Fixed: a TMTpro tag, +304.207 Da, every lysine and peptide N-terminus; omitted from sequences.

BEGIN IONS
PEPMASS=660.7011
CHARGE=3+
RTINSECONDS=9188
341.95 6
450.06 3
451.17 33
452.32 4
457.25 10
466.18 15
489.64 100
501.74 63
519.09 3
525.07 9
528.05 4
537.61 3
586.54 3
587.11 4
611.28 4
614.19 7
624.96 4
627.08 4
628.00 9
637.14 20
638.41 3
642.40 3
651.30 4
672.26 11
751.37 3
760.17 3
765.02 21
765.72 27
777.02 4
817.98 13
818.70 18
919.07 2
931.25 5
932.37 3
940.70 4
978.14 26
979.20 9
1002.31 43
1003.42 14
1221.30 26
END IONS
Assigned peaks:
| m/z | ion |
|---|---|
| 489.64 | y5++ |
| 501.74 | b7++ |
| 1002.31 | b7 |
| 451.17 | y1 |
| 765.72 | b11++ |
| 978.14 | y5 |
| 637.14 | y2 |
| 466.18 | b6++ |
| 1003.42 | b7 isotope |
| 817.98 | b5 |
| 672.26 | b10++ |
| 457.25 | b6-H2O++ |
| 979.20 | y5 isotope |
| 525.07 | y6++ |
| 931.25 | b6 |
| 624.96 | y8++ |
| 452.32 | y1 isotope |
| 519.09 | b2 |
| 932.37 | b6 isotope |
Top hit: TLPDSLAPDEWK
Confidence: 99%
Modifications: only the fixed ones
Formula: C78[13C]14H144N16[15N]4O27
Theoretical neutral mass: 1979.0861 Da
Precursor error: -2.3 ppm
Intensity explained: 75%

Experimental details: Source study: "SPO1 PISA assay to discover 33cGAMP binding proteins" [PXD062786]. The sample was prepared from Bacillus phage SPO1. Sample conditions: material: phage-infected cell lysate; extract: soluble protein after heat treatment (PISA); multiplexed conditions: buffer control, 3′3′-cGAMP 200 µM, 3′3′-cGG 200 µM; heat gradient 48–58 °C. Digestion enzyme: trypsin. Instrument and fragmentation method: Orbitrap Eclipse, CID. The fragment scans are low resolution (about ±0.5 m/z).